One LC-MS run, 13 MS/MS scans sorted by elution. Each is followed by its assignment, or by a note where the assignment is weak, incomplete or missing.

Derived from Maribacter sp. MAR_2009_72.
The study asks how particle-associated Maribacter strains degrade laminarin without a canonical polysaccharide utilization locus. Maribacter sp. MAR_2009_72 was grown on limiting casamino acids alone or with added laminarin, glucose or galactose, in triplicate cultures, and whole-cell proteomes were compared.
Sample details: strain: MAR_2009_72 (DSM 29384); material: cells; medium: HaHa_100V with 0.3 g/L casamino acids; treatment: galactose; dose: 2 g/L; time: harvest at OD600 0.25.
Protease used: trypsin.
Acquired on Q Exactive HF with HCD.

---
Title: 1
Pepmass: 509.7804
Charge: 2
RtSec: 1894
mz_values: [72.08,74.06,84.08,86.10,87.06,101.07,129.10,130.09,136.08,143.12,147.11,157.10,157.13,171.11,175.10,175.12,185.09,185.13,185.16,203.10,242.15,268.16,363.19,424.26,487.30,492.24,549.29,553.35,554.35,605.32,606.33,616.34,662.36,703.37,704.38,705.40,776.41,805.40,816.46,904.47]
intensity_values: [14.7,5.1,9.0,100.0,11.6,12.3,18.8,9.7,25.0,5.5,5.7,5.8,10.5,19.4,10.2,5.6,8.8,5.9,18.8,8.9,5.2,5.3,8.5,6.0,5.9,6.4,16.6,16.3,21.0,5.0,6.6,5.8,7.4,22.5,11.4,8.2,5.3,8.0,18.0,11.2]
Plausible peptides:
- LGANISVTDK picked at isotope +1, secure
Modified residues: none
From protein: 3-phosphoshikimate 1-carboxyvinyltransferase (aroA, A0A1H4JHQ0)
Marked peaks:
147.11  y1 +K
363.19  y3 +TD
549.29  y5 +SV
776.41  y7 +NI
904.47  y9 +GA
171.11  b2 +LG
242.15  b3 +A
129.10  y1-H2O
130.09  y1-NH3
143.12  a2
72.08  imm(V)
74.06  imm(T)
84.08  imm(K-NH3)
86.10  imm(L/I)
87.06  imm(N)

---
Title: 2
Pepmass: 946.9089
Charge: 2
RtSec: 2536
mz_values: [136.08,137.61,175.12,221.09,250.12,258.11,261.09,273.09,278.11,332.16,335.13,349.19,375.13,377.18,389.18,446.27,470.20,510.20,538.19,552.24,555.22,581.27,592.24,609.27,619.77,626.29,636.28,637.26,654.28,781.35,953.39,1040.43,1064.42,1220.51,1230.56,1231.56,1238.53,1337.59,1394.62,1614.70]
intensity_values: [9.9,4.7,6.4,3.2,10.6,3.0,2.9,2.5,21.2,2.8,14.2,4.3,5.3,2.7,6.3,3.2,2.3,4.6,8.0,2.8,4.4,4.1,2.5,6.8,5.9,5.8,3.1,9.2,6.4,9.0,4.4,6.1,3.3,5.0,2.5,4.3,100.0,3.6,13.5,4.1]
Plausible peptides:
- NYGYGVPTSGDAEQYDR picked at isotope +1, secure
Modified residues: none
From protein: TonB-linked outer membrane protein, SusC/RagA family (SAMN05192540_0482, A0A1H4JNK1)
Marked peaks:
175.12  y1 +R
581.27  y4 +QYD
781.35  y6 +AE
953.39  y8 +GD
1040.43  y9 +S
1238.53  y11 +PT
619.77  y11²⁺
1337.59  y12 +V
1394.62  y13 +G
1614.70  y15 +GY
278.11  b2 +NY
335.13  b3 +G
555.22  b5 +YG
654.28  b6 +V
1220.51  y11-H2O
261.09  b2-NH3
538.19  b5-NH3
636.28  b6-H2O
637.26  b6-NH3
250.12  a2
626.29  a6
221.09  int. YG
258.11  int. EQ
377.18  int. GYGV
136.08  imm(Y)

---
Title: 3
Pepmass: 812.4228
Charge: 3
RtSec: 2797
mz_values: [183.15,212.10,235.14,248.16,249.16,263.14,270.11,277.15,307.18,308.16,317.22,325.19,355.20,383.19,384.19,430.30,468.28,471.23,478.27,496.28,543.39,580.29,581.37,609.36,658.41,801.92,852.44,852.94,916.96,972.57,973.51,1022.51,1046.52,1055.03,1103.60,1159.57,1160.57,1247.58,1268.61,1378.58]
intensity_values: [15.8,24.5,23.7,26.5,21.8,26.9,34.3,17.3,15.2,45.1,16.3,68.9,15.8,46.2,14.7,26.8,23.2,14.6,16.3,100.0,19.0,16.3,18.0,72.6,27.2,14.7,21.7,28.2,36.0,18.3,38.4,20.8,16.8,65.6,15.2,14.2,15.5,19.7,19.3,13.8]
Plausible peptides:
- NPIYLETAAYGHMGKEPVTITK picked at isotope +2, probable
Modified residues: none
Marked peaks:
248.16  y2 +TK
658.41  y6
972.57  y9 +GKE
1103.60  y10 +M
801.92  y15²⁺
852.44  y16²⁺ +T
916.96  y17²⁺ +E
1055.03  y19²⁺ +YL
212.10  b2 +NP
325.19  b3 +I
1046.52  y19-NH3²⁺
307.18  b3-H2O
308.16  b3-NH3
471.23  b4-NH3
249.16  int. IY-CO
277.15  int. IY
355.20  int. KEP
852.94  y16²⁺ iso1

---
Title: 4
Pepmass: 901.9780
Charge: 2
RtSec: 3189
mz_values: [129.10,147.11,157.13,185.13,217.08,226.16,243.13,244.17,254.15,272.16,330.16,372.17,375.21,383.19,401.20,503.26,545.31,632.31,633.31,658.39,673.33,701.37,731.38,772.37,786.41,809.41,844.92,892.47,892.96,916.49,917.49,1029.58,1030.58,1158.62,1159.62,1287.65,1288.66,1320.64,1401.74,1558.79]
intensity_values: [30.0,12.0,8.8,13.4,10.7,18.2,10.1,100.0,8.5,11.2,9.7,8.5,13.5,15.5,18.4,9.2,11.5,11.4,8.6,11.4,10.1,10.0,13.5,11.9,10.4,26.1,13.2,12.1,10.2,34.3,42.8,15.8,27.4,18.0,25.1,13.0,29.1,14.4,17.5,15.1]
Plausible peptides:
- LASELEELGKVEQMPK picked at isotope +2, secure
Modified residues: none
From protein: Translation initiation factor IF-3 (SAMN05192540_2409, A0A1H4PXI9)
Marked peaks:
147.11  y1 +K
244.17  y2 +P
375.21  y3 +M
503.26  y4 +Q
632.31  y5 +E
731.38  y6 +V
916.49  y8 +GK
1029.58  y9 +L
1158.62  y10 +E
1287.65  y11 +E
185.13  b2 +LA
272.16  b3 +S
401.20  b4 +E
772.37  b7 +LEE
129.10  y1-H2O
226.16  y2-H2O
254.15  b3-H2O
383.19  b4-H2O
157.13  a2
892.47  p-NH3²⁺
217.08  int. SE
243.13  int. EL
330.16  int. SEL
372.17  int. ELE
917.49  y8 iso1
1030.58  y9 iso1
1159.62  y10 iso1
1288.66  y11 iso1

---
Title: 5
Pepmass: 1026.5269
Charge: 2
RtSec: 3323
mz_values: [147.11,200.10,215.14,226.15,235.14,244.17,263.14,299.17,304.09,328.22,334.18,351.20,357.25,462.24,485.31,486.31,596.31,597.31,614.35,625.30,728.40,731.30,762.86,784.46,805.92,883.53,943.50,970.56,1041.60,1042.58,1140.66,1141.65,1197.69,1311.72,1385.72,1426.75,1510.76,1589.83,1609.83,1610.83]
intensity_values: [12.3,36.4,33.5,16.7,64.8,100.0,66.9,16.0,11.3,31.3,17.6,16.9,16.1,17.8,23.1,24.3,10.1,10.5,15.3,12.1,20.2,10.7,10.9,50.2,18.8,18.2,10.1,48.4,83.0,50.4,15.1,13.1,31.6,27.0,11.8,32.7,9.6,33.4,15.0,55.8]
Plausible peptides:
- YVAQYDNGVASVGLQEIPK picked at isotope +1, secure
Modified residues: none
Marked peaks:
147.11  y1 +K
244.17  y2 +P
357.25  y3 +I
614.35  y5 +QE
784.46  y7 +GL
883.53  y8 +V
970.56  y9 +S
1041.60  y10 +A
1140.66  y11 +V
1197.69  y12 +G
1311.72  y13 +N
1426.75  y14 +D
1589.83  y15 +Y
263.14  b2 +YV
334.18  b3 +A
462.24  b4 +Q
625.30  b5 +Y
226.15  y2-H2O
235.14  a2
200.10  int. AQ
299.17  int. VAQ

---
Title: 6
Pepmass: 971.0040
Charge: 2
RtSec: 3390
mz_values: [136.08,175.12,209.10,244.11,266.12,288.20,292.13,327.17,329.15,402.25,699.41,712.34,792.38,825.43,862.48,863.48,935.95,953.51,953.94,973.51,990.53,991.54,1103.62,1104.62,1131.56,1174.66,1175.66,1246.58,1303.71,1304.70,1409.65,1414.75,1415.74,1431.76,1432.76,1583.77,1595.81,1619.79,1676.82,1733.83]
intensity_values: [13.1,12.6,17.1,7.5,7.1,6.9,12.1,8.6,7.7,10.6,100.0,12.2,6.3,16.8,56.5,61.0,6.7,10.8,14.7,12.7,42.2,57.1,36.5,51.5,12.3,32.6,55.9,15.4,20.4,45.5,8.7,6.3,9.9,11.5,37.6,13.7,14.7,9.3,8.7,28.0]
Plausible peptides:
- VGSTYQEALQYPSLNIR picked at isotope +2, favoured
- VGSTYQ(deam)EALQYPSLNIR picked at isotope +1, outside chance
Either deamidation, or the instrument picked a heavier isotope.
Marked peaks under the best match:
175.12  y1 +R
288.20  y2 +I
402.25  y3 +N
699.41  y6 +PSL
862.48  y7 +Y
990.53  y8 +Q
1103.62  y9 +L
1174.66  y10 +A
1303.71  y11 +E
1431.76  y12 +Q
973.51  y8-NH3
327.17  b4-H2O
292.13  int. YQ
329.15  int. QEA
136.08  imm(Y)
863.48  y7 iso1
991.54  y8 iso1
1104.62  y9 iso1
1175.66  y10 iso1
1304.70  y11 iso1
1432.76  y12 iso1

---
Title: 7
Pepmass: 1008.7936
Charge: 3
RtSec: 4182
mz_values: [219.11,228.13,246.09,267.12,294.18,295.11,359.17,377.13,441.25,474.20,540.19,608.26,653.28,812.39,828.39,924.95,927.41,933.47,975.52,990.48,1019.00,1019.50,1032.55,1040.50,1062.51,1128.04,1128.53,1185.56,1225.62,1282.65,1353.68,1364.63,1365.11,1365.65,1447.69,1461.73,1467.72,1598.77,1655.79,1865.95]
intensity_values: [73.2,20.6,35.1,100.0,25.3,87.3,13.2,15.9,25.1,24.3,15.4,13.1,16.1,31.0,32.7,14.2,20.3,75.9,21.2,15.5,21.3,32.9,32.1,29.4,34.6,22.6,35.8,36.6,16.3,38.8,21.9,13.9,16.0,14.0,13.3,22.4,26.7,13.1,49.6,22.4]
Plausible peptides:
- YMMNLDMSGNPIGMNAGGKLDNEQFFK picked at isotope +2, secure
Modified residues: none
Marked peaks:
294.18  y2 +FK
441.25  y3 +F
812.39  y6 +NEQ
927.41  y7 +D
1040.50  y8 +L
1225.62  y10 +GK
1282.65  y11 +G
1353.68  y12 +A
1467.72  y13 +N
1598.77  y14 +M
1655.79  y15 +G
828.39  y15²⁺
1865.95  y17 +PI
933.47  y17²⁺
990.48  y18²⁺ +N
1019.00  y19²⁺ +G
1062.51  y20²⁺ +S
1128.04  y21²⁺ +M
1185.56  y22²⁺ +D
1364.63  y25²⁺ +MNL
295.11  b2 +YM
540.19  b4 +MN
653.28  b5 +L
1365.11  b25²⁺
924.95  y17-NH3²⁺
267.12  a2
228.13  int. NL
246.09  int. MN
359.17  int. MNL
377.13  int. MMN
474.20  int. MNLD
1019.50  y19²⁺ iso1
1128.53  y21²⁺ iso1

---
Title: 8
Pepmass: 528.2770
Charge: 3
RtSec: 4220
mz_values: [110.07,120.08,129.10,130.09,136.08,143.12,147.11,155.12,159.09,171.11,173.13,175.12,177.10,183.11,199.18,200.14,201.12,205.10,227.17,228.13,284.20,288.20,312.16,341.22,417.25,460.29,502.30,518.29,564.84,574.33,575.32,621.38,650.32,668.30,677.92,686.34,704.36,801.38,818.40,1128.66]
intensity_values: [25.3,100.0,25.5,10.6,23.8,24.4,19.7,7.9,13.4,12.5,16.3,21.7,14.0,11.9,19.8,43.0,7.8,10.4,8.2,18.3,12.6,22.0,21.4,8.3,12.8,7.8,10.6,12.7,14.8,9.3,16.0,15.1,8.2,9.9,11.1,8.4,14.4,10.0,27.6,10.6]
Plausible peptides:
- LGIFGFQNEGTELR picked at isotope +2, secure
Modified residues: none
Marked peaks:
175.12  y1 +R
288.20  y2 +L
417.25  y3 +E
518.29  y4 +T
575.32  y5 +G
704.36  y6 +E
818.40  y7 +N
171.11  b2 +LG
284.20  b3 +I
686.34  y6-H2O
801.38  y7-NH3
143.12  a2
177.10  int. FG-CO
205.10  int. FG
120.08  imm(F)

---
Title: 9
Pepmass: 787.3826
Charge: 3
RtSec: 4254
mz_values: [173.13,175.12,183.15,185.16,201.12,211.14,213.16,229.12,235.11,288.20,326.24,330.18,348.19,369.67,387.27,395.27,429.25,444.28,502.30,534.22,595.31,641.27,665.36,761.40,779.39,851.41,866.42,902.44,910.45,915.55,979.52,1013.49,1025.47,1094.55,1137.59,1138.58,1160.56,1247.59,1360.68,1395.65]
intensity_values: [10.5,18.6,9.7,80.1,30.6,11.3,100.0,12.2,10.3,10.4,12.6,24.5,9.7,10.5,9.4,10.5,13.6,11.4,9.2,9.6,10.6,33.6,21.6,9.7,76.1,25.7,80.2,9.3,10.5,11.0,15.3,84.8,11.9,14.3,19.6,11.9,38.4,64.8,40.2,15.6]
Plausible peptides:
- HVSMDAPLIDGEDSNLYDVLR picked at isotope +1, secure
Modified residues: none
Marked peaks:
175.12  y1 +R
288.20  y2 +L
387.27  y3 +V
502.30  y4 +D
665.36  y5 +Y
979.52  y8 +SNL
1094.55  y9 +D
1395.65  y12 +DGE
641.27  b6
369.67  b7²⁺ +P
851.41  b8 +L
1247.59  b12-H2O
395.27  int. APLI

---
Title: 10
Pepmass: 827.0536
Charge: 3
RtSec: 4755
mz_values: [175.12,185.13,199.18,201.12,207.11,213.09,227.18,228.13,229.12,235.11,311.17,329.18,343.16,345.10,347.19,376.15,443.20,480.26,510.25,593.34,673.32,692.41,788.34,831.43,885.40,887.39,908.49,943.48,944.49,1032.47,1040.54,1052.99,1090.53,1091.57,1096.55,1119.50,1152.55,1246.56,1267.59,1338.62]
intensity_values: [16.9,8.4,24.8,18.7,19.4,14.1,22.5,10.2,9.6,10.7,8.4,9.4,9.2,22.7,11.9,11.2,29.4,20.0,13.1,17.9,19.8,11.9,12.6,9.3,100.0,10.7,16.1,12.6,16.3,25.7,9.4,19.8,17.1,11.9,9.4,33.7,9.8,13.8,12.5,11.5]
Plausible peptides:
- LILNDFDAN(deam)GGDLSFPDYYAEK picked at isotope +1, probable
Modified residues: deamidation on N9
Marked peaks:
347.19  y3 +AEK
510.25  y4 +Y
673.32  y5 +Y
788.34  y6 +D
885.40  y7 +P
443.20  y7²⁺
1032.47  y8 +F
1119.50  y9 +S
227.18  b2 +LI
831.43  b7
1246.56  b12
329.18  y3-H2O
199.18  a2
201.12  int. LS
207.11  int. SF-CO
213.09  int. PD
228.13  int. LN
229.12  int. DL
235.11  int. SF
343.16  int. LND
345.10  int. N(deam)GGD
376.15  int. PDY

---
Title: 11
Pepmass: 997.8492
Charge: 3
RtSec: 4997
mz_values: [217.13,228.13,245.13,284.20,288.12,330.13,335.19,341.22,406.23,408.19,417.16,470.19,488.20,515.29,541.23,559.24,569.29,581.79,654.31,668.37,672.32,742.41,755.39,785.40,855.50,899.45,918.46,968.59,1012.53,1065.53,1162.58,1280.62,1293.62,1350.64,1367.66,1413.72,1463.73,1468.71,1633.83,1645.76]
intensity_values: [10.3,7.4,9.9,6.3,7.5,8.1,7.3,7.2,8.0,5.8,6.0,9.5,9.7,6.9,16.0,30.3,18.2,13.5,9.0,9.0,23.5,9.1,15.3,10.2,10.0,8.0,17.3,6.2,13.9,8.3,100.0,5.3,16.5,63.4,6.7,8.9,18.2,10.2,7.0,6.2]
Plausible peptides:
- SAEEAAILNISSGLGLIGMPFYSVYASTK picked at isotope +2, secure
Modified residues: none
Marked peaks:
335.19  y3 +STK
406.23  y4 +A
569.29  y5 +Y
668.37  y6 +V
755.39  y7 +S
918.46  y8 +Y
1065.53  y9 +F
1162.58  y10 +P
581.79  y10²⁺
1293.62  y11 +M
1350.64  y12 +G
1463.73  y13 +I
1633.83  y15 +GL
288.12  b3 +SAE
417.16  b4 +E
488.20  b5 +A
559.24  b6 +A
672.32  b7 +I
785.40  b8 +L
899.45  b9 +N
1012.53  b10 +I
1413.72  b15
470.19  b5-H2O
541.23  b6-H2O
654.31  b7-H2O
217.13  int. PF-CO
228.13  int. LN
245.13  int. PF
284.20  int. LGL
330.13  int. AEE
341.22  int. ILN
408.19  int. PFY

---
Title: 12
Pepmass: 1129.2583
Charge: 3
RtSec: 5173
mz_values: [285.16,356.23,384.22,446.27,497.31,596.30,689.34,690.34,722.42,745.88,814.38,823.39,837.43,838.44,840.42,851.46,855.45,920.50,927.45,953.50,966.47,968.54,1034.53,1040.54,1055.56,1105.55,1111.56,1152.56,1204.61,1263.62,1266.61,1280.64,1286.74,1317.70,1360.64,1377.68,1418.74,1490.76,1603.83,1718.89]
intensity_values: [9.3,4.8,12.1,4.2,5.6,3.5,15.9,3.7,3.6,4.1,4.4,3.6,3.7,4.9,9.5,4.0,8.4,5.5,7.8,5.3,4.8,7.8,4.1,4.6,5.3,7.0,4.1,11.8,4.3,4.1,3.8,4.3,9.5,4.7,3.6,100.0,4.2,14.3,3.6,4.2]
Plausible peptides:
- GINVITEGALSPSGTGNVNIIPQWDELYSAIR picked at isotope +1, favoured
- GINVITEGALSPSGTGNVN(deam)IIPQWDELYSAIR, outside chance
Either deamidation, or the instrument picked a heavier isotope.
Marked peaks under the best match:
446.27  y4
722.42  y6 +LY
851.46  y7 +E
966.47  y8 +D
1152.56  y9 +W
1280.64  y10 +Q
1377.68  y11 +P
689.34  y11²⁺
1490.76  y12 +I
745.88  y12²⁺
1603.83  y13 +I
285.16  b3 +GIN
384.22  b4 +V
497.31  b5 +I
855.45  b9
968.54  b10 +L
1055.56  b11 +S
1263.62  y10-NH3
1360.64  y11-NH3
838.44  b9-NH3
356.23  a4

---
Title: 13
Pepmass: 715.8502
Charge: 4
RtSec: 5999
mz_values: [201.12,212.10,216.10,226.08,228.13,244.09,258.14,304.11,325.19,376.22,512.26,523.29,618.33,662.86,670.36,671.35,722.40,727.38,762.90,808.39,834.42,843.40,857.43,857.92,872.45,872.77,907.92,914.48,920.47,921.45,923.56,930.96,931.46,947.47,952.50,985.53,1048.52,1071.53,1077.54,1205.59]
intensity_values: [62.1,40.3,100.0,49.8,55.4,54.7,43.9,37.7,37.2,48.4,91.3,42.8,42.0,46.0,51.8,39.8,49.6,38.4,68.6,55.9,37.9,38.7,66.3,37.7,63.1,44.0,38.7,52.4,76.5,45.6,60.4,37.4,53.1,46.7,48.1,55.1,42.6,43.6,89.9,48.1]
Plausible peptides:
- NEDFLEHLFVGTNHQYMLFFTQK picked at isotope +2, favoured
- NEDFLEHLFVGTN(deam)HQYMLFFTQK picked at isotope +1, outside chance
Either deamidation, or the instrument picked a heavier isotope.
From protein: DNA gyrase subunit A (gyrA, A0A1H4IZP8)
Marked peaks under the best match:
376.22  y3 +TQK
523.29  y4 +F
670.36  y5 +F
914.48  y7 +ML
1077.54  y8 +Y
1205.59  y9 +Q
857.43  y14²⁺
930.96  y15²⁺ +F
244.09  b2 +NE
258.14  y2-NH3
226.08  b2-H2O
216.10  a2
931.46  y15²⁺ iso1